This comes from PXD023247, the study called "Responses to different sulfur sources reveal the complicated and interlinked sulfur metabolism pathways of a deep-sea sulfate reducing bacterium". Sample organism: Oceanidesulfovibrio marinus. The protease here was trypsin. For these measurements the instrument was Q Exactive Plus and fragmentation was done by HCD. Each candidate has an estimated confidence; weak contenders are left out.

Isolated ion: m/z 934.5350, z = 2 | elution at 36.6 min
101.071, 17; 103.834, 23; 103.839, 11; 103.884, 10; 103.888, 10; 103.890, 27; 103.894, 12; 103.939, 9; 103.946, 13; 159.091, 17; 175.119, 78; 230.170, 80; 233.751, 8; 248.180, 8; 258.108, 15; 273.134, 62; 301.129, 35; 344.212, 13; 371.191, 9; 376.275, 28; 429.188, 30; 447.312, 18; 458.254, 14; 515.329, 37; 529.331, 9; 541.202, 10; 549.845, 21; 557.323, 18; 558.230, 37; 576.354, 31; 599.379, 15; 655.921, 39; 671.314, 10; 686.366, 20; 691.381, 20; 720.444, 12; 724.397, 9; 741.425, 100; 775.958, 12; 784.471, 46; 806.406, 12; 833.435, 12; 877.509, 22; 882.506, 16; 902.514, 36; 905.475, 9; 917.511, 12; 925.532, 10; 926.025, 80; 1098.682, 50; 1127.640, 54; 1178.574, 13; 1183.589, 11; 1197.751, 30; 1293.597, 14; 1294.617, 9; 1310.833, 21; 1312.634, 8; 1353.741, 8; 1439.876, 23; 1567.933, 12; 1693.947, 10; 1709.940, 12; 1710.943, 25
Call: NWQELVK(+229.16)PEQIVR
Assignment confidence: secure
Other contenders: none
Mods: a TMT 6/10/11-plex tag on K7
Elemental formula: C82[13C]4H139N22[15N]O23
Monoisotopic mass: 1867.0519 Da
Matched intensity: 67%
Backbone bonds with an ion: 9 of 12
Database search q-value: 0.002
Species: Oceanidesulfovibrio marinus
Precursor neutral mass: 1867.055 Da
Residues the ladder does not order: P8-E9, Q10-V12
Ions assigned: 741.425 -> y6, 926.025 -> precursor-17(2+), 230.170 -> intact tag, 175.119 -> y1, 273.134 -> a2, 1127.640 -> b7, 1098.682 -> y7, 784.471 -> y11(2+), 655.921 -> y9(2+), 515.329 -> y4, 558.230 -> b4, 301.129 -> b2, 1197.751 -> y8, 429.188 -> b3, 1439.876 -> y10, 877.509 -> y12(2+), 1310.833 -> y9, 549.845 -> y7(2+), 159.091 -> imm W, 101.071 -> imm Q, 599.379 -> y8(2+), 258.108 -> QE internal, 775.958 -> y11-17(2+), 1567.933 -> y11, 720.444 -> y10(2+), 671.314 -> b5, 925.532 -> precursor-18(2+), 541.202 -> b4-17, 1693.947 -> b12, 724.397 -> y6-17, 371.191 -> QEL internal, 1353.741 -> b9